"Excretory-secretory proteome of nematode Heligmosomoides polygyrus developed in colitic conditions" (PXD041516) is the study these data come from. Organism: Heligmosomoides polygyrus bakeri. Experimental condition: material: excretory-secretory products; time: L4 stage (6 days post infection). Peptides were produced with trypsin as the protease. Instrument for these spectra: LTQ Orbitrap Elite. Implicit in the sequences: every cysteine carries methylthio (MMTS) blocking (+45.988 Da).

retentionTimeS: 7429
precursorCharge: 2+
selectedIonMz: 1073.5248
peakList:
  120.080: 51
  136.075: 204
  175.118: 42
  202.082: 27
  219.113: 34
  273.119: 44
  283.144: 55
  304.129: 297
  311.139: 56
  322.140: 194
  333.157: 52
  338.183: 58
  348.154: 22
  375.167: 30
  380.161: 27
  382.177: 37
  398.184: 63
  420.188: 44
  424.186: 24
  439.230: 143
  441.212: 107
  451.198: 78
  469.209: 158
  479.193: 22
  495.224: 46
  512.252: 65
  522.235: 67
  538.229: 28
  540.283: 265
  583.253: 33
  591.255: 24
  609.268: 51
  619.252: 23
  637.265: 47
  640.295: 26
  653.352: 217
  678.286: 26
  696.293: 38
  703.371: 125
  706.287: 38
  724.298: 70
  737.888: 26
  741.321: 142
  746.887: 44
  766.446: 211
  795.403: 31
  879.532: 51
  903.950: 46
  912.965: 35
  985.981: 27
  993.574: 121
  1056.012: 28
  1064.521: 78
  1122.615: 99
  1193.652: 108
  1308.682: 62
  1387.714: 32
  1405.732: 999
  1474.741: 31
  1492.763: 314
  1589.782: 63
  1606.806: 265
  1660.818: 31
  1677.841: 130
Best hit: ASYFANSPDAENILLTTYR
Reliability: high
Chemical formula: C96H144N24O32; Calculated monoisotopic mass: 2145.0378 Da; Explained intensity: 81%; Bonds covered: 14 of 18; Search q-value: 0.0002; From protein: Carboxylic ester hydrolase (ACE-1, F6LW93); Observed mass: 2145.035 Da; Peptide ends: one end was not made by the enzyme
Explained peaks: 175.118 y1 | 338.183 y2 | 439.230 y3 | 540.283 y4 | 766.446 y6 | 879.532 y7 | 993.574 y8 | 1122.615 y9 | 1193.652 y10 | 1308.682 y11 | 1405.732 y12 | 703.371 y12^2+ | 1492.763 y13 | 746.887 y13^2+ | 1677.841 y15 | 912.965 y16^2+ | 322.140 b3 | 469.209 b4 | 741.321 b7 | 1387.714 y12-H2O | 737.888 y13-H2O^2+ | 1589.782 y14-NH3 | 1660.818 y15-NH3 | 903.950 y16-H2O^2+ | 985.981 y17-NH3^2+ | 304.129 b3-H2O | 451.198 b4-H2O | 522.235 b5-H2O | 637.265 b6-NH3 | 724.298 b7-NH3 | 441.212 a4 | 1064.521 parent-H2O^2+ | 202.082 NS internal | 219.113 FA internal | 273.119 ANS internal | 283.144 YF-CO internal | 311.139 YF internal | 333.157 FAN internal | 382.177 YFA internal | 420.188 FANS internal | 640.295 PDAENI internal | 120.080 Imm-F | 136.075 Imm-Y